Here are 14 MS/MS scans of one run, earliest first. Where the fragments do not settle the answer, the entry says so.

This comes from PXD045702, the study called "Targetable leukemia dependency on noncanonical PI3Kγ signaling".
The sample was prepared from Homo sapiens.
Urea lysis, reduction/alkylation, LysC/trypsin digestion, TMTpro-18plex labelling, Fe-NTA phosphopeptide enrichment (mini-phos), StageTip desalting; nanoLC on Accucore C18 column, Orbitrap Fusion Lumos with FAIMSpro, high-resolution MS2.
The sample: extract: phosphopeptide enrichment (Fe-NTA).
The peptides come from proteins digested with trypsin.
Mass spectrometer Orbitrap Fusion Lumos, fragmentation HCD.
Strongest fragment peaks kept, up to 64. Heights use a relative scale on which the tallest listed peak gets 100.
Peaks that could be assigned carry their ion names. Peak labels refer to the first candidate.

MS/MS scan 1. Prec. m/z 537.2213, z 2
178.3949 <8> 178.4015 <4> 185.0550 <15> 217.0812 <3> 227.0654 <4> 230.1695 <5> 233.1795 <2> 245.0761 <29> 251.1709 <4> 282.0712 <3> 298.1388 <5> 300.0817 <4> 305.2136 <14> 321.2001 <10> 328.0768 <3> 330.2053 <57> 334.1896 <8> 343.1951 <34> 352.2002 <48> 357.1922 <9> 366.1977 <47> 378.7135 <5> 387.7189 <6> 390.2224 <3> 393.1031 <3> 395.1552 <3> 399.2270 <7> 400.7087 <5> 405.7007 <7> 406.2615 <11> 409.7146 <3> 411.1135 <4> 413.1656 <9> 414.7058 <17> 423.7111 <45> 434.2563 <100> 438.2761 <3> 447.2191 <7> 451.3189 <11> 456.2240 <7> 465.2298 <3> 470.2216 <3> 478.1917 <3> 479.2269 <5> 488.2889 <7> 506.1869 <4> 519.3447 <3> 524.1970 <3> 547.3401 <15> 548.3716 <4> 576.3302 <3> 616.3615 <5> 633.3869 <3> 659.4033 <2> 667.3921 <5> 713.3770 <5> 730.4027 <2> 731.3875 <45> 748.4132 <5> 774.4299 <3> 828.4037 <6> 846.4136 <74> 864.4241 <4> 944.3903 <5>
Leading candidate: not identified

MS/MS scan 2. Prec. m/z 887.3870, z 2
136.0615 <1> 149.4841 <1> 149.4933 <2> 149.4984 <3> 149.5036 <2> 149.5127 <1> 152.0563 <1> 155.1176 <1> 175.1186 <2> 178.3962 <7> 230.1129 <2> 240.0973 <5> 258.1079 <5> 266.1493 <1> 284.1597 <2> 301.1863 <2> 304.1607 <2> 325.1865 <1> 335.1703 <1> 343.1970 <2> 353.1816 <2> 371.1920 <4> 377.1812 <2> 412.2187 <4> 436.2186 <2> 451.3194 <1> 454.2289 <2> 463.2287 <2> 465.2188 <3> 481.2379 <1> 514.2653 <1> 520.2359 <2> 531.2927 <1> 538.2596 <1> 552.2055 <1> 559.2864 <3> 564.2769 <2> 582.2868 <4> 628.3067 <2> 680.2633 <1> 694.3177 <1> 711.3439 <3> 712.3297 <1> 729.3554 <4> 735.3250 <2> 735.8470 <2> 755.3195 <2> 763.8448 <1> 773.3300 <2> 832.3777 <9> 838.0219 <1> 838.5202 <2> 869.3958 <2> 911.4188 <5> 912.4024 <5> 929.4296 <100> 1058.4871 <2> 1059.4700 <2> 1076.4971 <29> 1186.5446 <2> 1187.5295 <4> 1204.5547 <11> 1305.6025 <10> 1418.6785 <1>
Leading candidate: unassigned

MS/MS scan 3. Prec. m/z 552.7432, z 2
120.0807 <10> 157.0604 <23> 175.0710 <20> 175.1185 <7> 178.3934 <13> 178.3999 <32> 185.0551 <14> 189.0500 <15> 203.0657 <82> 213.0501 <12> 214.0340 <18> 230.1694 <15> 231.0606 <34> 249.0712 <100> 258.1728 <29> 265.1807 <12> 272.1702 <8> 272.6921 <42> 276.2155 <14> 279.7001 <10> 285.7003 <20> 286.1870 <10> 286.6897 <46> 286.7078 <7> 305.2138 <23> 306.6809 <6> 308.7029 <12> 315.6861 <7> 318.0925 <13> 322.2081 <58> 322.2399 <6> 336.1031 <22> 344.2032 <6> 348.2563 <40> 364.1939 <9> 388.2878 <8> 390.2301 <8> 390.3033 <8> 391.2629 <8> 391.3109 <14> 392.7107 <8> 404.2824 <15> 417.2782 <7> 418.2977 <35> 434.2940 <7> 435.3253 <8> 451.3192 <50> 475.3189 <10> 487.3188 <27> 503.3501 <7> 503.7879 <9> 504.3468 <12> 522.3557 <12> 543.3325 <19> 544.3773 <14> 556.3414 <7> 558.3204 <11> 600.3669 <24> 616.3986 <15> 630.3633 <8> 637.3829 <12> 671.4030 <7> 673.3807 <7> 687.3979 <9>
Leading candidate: none found

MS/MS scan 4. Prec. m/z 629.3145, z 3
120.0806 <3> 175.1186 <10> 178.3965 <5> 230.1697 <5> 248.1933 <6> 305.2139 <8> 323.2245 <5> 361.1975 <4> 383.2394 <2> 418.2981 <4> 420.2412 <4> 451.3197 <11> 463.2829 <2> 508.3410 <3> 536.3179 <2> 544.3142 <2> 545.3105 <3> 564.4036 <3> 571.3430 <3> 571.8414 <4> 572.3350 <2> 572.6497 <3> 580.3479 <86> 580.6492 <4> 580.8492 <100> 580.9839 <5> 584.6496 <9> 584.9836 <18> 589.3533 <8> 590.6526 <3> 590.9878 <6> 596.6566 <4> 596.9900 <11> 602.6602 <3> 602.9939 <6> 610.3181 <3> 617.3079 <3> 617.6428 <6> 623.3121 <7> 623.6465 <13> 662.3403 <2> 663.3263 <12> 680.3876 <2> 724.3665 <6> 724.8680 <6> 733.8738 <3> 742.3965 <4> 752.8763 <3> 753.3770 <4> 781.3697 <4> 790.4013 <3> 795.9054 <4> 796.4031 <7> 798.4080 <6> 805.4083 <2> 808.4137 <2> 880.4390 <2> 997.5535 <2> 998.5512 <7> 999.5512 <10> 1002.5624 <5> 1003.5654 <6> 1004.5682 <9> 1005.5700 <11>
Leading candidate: no confident match

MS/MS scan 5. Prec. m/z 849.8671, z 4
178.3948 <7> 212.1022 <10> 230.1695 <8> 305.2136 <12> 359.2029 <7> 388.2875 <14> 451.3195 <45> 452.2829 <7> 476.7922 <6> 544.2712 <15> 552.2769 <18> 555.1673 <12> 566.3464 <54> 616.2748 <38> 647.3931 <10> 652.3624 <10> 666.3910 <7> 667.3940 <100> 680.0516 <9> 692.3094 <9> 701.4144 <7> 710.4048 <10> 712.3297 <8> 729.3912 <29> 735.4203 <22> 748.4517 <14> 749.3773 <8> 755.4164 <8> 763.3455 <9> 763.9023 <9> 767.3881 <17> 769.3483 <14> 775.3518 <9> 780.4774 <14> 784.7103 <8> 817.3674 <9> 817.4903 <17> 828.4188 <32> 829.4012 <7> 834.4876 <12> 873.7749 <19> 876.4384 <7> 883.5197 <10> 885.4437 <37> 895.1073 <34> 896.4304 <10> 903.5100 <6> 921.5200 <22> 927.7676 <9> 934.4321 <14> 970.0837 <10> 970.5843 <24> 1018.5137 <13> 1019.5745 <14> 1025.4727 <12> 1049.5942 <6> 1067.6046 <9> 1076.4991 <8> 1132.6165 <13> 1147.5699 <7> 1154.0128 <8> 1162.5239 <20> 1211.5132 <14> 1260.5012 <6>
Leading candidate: none found

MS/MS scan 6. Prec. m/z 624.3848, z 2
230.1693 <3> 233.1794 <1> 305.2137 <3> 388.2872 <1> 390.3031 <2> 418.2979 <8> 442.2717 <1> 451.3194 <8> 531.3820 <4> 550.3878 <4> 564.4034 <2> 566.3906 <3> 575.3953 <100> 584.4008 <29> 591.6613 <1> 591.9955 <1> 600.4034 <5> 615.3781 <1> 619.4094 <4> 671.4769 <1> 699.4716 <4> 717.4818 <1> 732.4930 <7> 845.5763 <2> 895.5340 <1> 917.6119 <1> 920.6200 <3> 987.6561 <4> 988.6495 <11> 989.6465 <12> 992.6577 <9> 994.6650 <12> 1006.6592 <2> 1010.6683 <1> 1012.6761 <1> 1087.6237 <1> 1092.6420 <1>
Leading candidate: no reliable match

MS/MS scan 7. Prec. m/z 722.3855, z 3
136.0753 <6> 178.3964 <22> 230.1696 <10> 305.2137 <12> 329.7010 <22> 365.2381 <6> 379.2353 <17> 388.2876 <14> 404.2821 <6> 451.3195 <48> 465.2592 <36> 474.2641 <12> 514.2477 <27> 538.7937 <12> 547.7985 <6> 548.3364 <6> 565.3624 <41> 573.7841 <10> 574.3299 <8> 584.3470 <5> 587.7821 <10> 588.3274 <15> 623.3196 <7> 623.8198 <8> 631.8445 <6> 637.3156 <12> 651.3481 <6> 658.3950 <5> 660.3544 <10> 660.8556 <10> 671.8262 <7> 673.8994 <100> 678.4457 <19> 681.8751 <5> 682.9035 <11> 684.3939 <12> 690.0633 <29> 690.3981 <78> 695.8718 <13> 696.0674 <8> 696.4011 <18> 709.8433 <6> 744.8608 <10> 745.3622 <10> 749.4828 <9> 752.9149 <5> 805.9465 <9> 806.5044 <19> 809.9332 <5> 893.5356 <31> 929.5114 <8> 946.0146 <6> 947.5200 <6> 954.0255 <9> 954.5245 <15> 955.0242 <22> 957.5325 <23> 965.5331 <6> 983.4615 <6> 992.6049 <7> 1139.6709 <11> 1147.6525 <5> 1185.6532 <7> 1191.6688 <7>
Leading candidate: unidentified

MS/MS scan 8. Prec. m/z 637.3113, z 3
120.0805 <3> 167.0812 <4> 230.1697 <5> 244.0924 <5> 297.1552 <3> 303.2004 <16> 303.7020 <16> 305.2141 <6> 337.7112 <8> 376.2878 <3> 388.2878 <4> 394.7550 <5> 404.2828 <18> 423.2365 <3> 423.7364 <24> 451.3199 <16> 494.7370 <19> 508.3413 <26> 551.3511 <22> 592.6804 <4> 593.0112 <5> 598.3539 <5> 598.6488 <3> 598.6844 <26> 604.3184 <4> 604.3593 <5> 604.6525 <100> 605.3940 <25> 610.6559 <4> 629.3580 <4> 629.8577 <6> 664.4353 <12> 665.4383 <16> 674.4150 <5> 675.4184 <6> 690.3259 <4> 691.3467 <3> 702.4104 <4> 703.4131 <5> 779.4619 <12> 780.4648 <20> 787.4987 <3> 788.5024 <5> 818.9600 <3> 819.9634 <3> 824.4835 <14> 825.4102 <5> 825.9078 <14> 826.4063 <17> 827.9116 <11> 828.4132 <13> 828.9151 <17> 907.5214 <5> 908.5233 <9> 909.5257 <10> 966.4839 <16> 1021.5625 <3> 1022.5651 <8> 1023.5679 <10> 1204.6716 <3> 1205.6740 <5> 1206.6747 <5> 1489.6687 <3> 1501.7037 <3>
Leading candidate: unknown

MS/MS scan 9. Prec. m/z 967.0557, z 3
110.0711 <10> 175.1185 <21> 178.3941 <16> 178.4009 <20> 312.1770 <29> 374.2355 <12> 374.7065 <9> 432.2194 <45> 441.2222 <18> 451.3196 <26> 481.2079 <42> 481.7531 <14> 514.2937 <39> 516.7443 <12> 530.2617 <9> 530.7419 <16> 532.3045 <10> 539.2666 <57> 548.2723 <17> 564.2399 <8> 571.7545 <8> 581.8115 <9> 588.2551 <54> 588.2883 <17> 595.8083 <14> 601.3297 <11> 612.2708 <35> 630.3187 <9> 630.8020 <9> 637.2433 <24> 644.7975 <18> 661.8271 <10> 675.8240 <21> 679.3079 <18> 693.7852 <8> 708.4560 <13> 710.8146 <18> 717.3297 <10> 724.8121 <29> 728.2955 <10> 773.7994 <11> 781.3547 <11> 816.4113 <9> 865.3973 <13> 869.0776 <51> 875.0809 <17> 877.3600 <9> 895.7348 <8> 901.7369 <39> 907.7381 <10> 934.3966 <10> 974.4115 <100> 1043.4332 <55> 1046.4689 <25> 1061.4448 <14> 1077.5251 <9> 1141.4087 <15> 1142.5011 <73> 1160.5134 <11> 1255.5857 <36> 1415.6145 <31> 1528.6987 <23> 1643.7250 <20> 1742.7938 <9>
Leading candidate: not identified

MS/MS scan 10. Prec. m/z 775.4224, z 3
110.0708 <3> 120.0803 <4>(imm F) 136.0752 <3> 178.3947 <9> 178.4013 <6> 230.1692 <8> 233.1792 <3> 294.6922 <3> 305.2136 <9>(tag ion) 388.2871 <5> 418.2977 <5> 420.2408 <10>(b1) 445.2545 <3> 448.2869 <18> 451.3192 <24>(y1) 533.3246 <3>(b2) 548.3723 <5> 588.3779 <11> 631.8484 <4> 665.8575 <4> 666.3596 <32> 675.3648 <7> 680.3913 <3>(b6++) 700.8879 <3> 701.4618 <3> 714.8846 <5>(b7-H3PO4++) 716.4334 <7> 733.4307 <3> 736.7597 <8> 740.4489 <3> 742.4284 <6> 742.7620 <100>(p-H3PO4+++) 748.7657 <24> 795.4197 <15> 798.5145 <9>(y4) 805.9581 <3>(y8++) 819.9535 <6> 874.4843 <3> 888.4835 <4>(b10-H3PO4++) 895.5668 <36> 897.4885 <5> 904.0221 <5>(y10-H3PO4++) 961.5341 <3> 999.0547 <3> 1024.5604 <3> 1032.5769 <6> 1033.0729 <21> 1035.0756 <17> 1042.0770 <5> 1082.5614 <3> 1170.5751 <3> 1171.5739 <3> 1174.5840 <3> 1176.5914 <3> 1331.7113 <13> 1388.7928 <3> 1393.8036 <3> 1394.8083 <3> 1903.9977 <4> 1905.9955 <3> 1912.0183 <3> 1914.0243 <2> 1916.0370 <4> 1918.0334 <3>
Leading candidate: (+304.21)-DLT(+79.97)K(+304.21)GRS(+79.97)LSFK(+304.21)
Confidence: low, 40%
Lower-ranked matches: none close

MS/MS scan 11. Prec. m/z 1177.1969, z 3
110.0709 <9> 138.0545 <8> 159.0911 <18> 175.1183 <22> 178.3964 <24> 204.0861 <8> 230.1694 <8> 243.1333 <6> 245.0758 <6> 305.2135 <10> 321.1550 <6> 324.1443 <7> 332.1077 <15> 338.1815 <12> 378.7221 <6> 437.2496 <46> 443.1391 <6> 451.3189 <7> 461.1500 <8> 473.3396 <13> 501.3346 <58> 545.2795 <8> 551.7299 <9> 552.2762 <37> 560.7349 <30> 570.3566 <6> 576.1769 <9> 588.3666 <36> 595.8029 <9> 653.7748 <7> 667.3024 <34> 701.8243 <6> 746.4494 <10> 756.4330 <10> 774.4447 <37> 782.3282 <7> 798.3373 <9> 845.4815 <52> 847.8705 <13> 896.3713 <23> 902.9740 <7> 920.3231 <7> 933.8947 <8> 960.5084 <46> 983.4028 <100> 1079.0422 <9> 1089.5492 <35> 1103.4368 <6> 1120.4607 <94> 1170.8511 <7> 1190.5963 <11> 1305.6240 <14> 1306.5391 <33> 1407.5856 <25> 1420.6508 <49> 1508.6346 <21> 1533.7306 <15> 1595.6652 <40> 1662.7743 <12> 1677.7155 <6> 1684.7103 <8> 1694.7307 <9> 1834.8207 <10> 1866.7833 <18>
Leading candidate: not identified

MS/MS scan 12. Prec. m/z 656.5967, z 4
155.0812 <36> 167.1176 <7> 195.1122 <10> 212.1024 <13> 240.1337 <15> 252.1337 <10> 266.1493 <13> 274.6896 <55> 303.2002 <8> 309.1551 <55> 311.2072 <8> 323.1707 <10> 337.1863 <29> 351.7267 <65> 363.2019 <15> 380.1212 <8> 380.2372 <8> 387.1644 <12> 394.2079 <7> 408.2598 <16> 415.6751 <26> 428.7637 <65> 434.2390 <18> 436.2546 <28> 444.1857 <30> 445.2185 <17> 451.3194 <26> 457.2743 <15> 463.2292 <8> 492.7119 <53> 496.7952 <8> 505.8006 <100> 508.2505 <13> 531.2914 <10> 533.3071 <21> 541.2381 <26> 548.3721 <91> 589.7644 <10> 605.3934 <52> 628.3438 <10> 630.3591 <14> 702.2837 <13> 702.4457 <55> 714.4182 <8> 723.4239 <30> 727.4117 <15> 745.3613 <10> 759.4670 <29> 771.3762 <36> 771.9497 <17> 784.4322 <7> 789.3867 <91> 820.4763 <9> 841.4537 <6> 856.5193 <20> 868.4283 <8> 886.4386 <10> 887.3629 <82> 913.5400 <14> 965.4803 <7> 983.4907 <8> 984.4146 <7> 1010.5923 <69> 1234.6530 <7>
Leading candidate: none found

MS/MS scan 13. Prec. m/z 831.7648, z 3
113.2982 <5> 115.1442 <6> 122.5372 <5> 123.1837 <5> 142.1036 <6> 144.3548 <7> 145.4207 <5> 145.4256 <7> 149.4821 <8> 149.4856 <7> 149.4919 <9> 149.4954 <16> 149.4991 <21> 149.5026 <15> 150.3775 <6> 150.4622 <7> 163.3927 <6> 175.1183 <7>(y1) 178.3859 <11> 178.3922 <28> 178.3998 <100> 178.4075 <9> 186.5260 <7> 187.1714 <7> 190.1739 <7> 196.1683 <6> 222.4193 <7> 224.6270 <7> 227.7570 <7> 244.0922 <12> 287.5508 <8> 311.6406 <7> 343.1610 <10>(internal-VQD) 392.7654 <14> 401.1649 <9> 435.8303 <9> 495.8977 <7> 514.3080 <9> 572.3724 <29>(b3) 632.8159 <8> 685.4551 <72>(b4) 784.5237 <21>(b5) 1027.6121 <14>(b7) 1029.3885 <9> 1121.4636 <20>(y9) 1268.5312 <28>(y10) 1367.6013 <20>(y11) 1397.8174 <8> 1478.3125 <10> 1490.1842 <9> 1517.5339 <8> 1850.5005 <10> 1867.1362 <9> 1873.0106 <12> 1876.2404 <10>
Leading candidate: (+304.21)-GPLLVQDVVFTDEMAHFDR
Confidence: high, 90%
Lower-ranked matches: none close

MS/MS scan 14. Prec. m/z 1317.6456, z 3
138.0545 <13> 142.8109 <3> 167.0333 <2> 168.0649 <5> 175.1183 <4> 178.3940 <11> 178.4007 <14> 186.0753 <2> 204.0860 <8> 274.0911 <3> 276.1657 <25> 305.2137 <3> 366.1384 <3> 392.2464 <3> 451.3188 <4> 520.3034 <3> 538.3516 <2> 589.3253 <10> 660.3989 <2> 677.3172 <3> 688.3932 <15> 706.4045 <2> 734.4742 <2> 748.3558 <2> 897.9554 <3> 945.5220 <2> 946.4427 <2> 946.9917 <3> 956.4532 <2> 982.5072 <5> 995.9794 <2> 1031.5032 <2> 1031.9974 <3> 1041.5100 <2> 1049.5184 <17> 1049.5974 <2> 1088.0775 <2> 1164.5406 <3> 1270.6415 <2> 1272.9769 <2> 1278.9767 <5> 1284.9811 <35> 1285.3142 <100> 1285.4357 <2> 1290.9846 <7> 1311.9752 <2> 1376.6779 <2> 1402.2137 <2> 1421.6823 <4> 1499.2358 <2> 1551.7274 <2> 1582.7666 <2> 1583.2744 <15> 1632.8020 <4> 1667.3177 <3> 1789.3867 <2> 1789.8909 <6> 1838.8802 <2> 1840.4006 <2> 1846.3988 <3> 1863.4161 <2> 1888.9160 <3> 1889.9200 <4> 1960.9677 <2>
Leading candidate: unassigned